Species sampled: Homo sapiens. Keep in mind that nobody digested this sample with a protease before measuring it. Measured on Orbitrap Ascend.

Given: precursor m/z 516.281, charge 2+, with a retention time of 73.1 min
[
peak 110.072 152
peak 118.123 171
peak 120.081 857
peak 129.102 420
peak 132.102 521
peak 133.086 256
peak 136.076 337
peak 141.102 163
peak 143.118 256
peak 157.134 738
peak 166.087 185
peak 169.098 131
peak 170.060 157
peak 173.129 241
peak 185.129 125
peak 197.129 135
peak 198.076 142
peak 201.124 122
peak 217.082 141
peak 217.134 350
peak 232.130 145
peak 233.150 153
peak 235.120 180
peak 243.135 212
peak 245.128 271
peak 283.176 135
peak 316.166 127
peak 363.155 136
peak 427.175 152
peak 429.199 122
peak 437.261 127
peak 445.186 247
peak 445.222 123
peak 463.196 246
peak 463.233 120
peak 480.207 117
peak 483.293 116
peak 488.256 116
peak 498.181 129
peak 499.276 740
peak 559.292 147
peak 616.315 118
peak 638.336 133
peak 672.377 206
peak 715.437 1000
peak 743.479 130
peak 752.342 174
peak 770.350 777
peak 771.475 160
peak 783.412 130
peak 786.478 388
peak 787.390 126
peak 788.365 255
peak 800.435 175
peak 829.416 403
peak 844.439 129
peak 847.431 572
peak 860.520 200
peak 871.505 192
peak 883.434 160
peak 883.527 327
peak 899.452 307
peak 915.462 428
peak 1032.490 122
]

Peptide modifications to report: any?
No, none.

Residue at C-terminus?
That is valine (V).

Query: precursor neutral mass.
(m/z − 1.00728) × 2 = 1030.547 Da.

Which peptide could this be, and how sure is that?
* ALDKMLQNV (98%)

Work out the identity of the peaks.
232.130: y2
847.431: y7
185.129: b2
559.292: b5
672.377: b6
800.435: b7
783.412: b7-NH3
157.134: a2

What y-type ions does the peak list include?
y2 and y7.

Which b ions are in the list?
b2, b5, b6 and b7.

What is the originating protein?
Dipeptidyl peptidase 4 (DPP4, P27487), residues 499 to 507.

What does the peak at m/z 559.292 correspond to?
m/z 559.292 is assigned as b5, that is, the first 5 residues (ALDKM), charge 1+.